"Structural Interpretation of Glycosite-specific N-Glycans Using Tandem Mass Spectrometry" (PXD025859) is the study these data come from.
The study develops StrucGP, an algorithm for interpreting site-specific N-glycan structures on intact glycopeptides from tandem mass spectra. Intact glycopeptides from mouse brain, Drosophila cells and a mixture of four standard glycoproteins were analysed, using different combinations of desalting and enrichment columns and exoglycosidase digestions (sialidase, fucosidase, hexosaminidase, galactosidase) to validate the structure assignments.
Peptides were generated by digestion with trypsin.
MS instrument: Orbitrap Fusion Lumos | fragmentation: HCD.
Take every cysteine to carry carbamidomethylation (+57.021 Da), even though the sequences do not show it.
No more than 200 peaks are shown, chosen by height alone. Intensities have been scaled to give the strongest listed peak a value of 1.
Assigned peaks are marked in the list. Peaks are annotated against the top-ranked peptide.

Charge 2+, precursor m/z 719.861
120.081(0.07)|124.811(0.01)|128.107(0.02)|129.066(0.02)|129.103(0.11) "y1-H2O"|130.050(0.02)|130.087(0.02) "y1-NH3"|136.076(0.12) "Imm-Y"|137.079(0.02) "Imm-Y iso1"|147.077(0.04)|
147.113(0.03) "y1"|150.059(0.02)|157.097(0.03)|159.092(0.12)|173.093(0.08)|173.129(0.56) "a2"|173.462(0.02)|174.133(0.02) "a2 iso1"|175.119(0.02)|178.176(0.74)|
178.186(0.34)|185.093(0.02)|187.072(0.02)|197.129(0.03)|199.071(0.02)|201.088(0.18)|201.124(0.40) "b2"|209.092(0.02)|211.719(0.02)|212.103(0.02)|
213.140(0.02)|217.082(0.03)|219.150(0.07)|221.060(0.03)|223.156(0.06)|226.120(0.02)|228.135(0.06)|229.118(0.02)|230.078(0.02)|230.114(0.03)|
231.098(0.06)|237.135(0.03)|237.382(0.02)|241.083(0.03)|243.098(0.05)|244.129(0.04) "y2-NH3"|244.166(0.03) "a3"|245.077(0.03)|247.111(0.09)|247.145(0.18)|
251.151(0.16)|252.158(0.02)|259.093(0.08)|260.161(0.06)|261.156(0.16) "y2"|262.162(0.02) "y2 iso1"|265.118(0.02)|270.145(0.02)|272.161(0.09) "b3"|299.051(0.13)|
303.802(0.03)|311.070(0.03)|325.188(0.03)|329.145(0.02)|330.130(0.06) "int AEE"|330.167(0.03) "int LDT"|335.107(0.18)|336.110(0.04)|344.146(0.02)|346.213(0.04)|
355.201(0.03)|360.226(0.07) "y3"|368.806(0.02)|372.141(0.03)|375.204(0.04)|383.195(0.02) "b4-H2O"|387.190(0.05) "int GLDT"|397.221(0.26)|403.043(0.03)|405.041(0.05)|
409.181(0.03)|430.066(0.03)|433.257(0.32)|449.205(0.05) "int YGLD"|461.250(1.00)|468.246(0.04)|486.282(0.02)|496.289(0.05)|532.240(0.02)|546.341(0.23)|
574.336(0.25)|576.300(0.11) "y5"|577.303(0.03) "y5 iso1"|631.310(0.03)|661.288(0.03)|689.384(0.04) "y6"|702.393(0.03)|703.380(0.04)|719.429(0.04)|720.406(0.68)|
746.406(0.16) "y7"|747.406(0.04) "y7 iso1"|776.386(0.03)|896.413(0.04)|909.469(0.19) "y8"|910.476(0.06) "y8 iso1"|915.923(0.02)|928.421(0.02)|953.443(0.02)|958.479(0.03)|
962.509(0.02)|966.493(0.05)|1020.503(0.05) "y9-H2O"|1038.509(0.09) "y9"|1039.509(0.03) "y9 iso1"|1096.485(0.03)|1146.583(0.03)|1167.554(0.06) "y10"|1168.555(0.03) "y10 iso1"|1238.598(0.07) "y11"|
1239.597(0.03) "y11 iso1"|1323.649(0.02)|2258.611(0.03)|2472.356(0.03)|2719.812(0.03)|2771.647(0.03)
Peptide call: SLAEEYGLDTVNK, secure, 99%
Mods: none
Calculated mass: 1437.6987 Da
Explained intensity: 28%
Backbone bonds with an ion: 10 of 12
Measured neutral mass: 1437.707 Da
Order taken from the database: S1-L2, D9-T10